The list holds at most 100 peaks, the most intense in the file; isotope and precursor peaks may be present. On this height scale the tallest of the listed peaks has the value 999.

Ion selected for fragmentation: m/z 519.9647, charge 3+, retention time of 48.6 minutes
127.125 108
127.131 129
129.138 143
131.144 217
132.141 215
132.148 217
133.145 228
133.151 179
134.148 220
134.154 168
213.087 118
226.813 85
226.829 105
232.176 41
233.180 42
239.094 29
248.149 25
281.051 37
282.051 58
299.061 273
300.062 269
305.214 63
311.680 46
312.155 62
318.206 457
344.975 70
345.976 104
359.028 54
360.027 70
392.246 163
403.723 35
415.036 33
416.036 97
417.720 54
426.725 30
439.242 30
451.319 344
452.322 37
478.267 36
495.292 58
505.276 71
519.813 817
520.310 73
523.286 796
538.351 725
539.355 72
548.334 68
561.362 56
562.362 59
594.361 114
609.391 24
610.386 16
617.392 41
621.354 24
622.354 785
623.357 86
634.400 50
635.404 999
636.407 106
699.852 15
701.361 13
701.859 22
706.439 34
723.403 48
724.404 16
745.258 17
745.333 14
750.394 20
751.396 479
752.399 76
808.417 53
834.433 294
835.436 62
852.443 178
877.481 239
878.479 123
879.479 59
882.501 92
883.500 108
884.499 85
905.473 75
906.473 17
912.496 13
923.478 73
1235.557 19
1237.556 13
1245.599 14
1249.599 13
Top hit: (tmtpro)-SMVETAPSK(tmtpro)
Probability: 99%
Molecular formula: C55[13C]14H118N12[15N]4O21S
Monoisotopic mass: 1556.8729 Da
Mass error: -0.4 ppm
Explained intensity: 67%
Cleavages seen: 8 of 8
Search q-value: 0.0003
Neutral mass: 1556.872 Da
Stretches of unproven order: none
Fragment matches:
  127.125 reporter ion
  127.131 reporter ion
  129.138 reporter ion
  131.144 reporter ion
  132.141 reporter ion
  132.148 reporter ion
  133.145 reporter ion
  133.151 reporter ion
  134.148 reporter ion
  134.154 reporter ion
  305.214 cleaved tag
  318.206 y3²⁺
  392.246 b1
  451.319 y1
  452.322 y1 M+1
  495.292 a2
  505.276 b2-H2O
  523.286 b2
  538.351 y2
  539.355 y2 M+1
  594.361 a3
  617.392 y3-H2O
  622.354 b3
  623.357 b3 M+1
  635.404 y3
  636.407 y3 M+1
  706.439 y4
  723.403 a4
  724.404 a4 M+1
  751.396 b4
  752.399 b4 M+1
  834.433 b5-H2O
  835.436 b5-H2O M+1
  852.443 b5
  905.473 b6-H2O
  906.473 b6-H2O M+1
  923.478 b6

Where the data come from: The proteins were cleaved with trypsin. The instrument in this experiment was Orbitrap Fusion Lumos.